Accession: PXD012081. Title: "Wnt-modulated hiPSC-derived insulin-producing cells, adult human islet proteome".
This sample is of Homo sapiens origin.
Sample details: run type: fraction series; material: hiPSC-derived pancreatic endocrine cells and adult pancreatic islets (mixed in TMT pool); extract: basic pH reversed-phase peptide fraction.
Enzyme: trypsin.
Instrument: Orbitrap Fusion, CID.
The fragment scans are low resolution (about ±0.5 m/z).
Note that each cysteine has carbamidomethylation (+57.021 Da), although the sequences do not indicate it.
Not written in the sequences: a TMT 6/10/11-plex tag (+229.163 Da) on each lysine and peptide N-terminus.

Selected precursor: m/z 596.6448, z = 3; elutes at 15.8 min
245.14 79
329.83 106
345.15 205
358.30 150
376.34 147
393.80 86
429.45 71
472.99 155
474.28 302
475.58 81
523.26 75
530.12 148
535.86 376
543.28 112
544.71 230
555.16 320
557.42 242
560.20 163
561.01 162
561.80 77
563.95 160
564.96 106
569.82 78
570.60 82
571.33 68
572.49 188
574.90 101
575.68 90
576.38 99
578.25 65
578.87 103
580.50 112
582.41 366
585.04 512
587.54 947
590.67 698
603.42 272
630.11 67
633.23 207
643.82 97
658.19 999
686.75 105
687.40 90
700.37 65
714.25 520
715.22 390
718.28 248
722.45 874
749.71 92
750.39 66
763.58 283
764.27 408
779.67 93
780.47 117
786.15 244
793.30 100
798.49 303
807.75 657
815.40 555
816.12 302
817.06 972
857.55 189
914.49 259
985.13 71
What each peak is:
mz,ion
474.28,y4+
603.42,y5+
718.28,y6+
686.75,y15++
722.45,y16++
345.15,b1+
530.12,b4+
786.15,b8+
393.80,b8++
429.45,b9++
914.49,b10+
535.86,b11++
714.25,b14++
764.27,b15++
807.75,b16++
245.14,y2-NH3+
700.37,y6-H2O+
798.49,b16-H2O++
590.67,parent-H2O+++
Peptide matches:
- DAGGGAGAAGRDELVSR (99%)
PTMs: only the fixed ones | Formula: C69[13C]4H123N24[15N]O27 | Calculated monoisotopic mass: 1786.9125 Da | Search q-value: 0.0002 | Order not shown by the fragments: G5-A8